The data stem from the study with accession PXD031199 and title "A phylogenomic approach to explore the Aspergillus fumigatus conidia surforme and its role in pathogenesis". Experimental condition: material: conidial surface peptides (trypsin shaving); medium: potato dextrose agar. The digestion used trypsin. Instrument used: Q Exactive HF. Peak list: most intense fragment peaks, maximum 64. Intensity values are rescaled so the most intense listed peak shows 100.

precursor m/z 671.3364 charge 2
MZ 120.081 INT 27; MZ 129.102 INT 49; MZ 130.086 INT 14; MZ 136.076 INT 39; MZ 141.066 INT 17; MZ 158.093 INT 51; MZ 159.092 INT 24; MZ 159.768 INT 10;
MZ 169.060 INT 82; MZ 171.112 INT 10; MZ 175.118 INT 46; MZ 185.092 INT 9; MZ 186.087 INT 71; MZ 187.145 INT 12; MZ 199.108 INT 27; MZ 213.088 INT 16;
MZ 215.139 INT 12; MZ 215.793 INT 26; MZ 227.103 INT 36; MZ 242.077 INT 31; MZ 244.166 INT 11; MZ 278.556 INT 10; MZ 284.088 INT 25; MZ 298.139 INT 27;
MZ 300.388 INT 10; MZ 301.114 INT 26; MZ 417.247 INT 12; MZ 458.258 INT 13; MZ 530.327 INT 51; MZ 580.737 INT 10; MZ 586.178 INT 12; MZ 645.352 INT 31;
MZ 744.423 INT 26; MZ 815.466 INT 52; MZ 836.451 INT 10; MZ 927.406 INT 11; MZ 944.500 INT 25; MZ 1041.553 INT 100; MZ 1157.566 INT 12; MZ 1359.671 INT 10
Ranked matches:
* NADPEAVDLLER [99%]
Chemical formula: C56H92N16O22; Matched intensity: 66%; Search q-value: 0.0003; Precursor neutral mass: 1340.658 Da; Residues the ladder does not order: N1-A2, L10-E11
Peak identities:
1041.55,y(9)
169.06,b(2)-NH3
186.09,b(2)
815.47,y(7)
158.09,a(2)
530.33,y(4)
175.12,y(1)
227.10,int PE
645.35,y(5)
199.11,int PE-CO
298.14,int PEA
301.11,b(3)
744.42,y(6)
944.50,y(8)
284.09,b(3)-NH3
213.09,int DP
417.25,y(3)
171.11,int AV
185.09,int DP-CO